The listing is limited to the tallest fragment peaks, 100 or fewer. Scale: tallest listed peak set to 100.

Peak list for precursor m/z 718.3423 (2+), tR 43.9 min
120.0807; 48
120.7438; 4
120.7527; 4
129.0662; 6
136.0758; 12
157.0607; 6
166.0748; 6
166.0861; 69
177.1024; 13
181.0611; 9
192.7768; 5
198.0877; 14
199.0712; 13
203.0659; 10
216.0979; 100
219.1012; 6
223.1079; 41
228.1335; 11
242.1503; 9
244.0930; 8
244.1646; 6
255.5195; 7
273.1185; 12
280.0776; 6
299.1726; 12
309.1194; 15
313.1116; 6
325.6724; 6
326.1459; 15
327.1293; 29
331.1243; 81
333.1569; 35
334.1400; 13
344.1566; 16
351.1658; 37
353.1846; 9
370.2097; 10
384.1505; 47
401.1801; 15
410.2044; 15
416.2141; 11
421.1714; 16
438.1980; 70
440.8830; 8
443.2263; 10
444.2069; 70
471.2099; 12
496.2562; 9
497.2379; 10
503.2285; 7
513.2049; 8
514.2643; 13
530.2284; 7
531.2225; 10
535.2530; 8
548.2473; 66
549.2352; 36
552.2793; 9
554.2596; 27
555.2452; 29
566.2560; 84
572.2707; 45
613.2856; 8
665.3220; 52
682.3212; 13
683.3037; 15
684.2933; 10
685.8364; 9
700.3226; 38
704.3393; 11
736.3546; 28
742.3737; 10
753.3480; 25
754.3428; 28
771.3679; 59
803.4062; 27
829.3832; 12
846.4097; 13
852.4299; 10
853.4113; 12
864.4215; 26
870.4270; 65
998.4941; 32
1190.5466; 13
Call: SDQLQQAVQSQGF (prob. 0.99)
PTMs: none | Precursor error: -2.7 ppm | Matched intensity: 77% | Bond coverage: 11 of 12 | From protein: Protein transport protein Sec31A (SEC31A, O94979) | Residues: 442-454 | Species: Homo sapiens | Stretches of unproven order: S1-D2
Identified fragments: {"120.0807": "imm(F)", "166.0861": "y1+", "198.0877": "int QS-H2O", "203.0659": "b2+", "216.0979": "int QS", "223.1079": "y2+", "228.1335": "int VQ", "242.1503": "int QL", "244.0930": "int DQ", "273.1185": "int SQG", "299.1726": "int QAV", "313.1116": "b3-H2O+", "326.1459": "int QSQ-H2O", "331.1243": "b3+", "333.1569": "y3-H2O+", "334.1400": "y3-NH3+", "344.1566": "int QSQ", "351.1658": "y3+", "370.2097": "int QLQ", "401.1801": "int QSQG", "416.2141": "a4+", "421.1714": "y4-NH3+", "438.1980": "y4+", "443.2263": "int VQSQ", "444.2069": "b4+", "548.2473": "y5-H2O+", "549.2352": "y5-NH3+", "554.2596": "b5-H2O+", "555.2452": "b5-NH3+", "566.2560": "y5+", "572.2707": "b5+", "665.3220": "y6+", "682.3212": "b6-H2O+", "683.3037": "b6-NH3+", "700.3226": "b6+", "736.3546": "y7+", "753.3480": "b7-H2O+", "754.3428": "b7-NH3+", "771.3679": "b7+", "846.4097": "y8-H2O+", "852.4299": "b8-H2O+", "853.4113": "b8-NH3+", "864.4215": "y8+", "870.4270": "b8+", "998.4941": "b9+"}

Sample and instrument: The sample originates from Homo sapiens. The spectra were recorded with HCD fragmentation.